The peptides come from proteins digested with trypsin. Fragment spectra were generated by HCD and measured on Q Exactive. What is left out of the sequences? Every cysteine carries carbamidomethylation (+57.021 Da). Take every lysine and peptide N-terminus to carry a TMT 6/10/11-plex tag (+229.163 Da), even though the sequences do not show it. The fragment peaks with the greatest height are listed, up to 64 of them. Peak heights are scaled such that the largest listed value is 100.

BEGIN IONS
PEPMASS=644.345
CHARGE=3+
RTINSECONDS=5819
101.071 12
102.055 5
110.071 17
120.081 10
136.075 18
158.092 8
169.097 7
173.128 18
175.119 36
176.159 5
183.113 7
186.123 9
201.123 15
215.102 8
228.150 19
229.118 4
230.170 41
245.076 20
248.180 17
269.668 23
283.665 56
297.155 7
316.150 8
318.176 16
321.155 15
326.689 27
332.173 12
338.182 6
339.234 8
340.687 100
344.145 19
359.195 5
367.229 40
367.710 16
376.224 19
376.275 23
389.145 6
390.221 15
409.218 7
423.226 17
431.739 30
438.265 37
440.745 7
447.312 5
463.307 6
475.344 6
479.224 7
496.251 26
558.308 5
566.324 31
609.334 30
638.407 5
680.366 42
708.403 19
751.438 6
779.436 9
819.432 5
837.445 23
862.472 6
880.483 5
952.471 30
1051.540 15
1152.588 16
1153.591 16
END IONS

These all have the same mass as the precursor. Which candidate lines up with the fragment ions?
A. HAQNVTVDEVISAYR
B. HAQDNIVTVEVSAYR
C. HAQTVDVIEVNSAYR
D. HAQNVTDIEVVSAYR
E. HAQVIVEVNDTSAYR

A, HAQNVTVDEVISAYR. How many b and y ions does each candidate match? 20 for A, 8 for B, 8 for C, 16 for D and 8 for E.

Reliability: 99%
Fragment annotation:
101.071	Imm-Q
102.055	Imm-E
110.071	Imm-H
136.075	Imm-Y
158.092	y1-NH3
173.128	VT-CO internal
175.119	y1
183.113	VT-H2O internal
201.123	VT internal
215.102	VD internal
229.118	EV internal
230.170	intact tag
245.076	DE internal
283.665	b3²⁺
316.150	TVD internal
321.155	y2-NH3
332.173	b4-NH3²⁺
338.182	y2
339.234	a1
340.687	b4²⁺
344.145	VDE internal
367.229	b1
390.221	b5²⁺
409.218	y3
431.739	b6-H2O²⁺
438.265	b2
440.745	b6²⁺
479.224	y4-NH3
496.251	y4
566.324	b3
609.334	y5
680.366	b4
708.403	y6
751.438	a5
779.436	b5
819.432	y7-H2O
837.445	y7
862.472	b6-H2O
880.483	b6
952.471	y8
1051.540	y9
1152.588	y10
1153.591	y10 M+1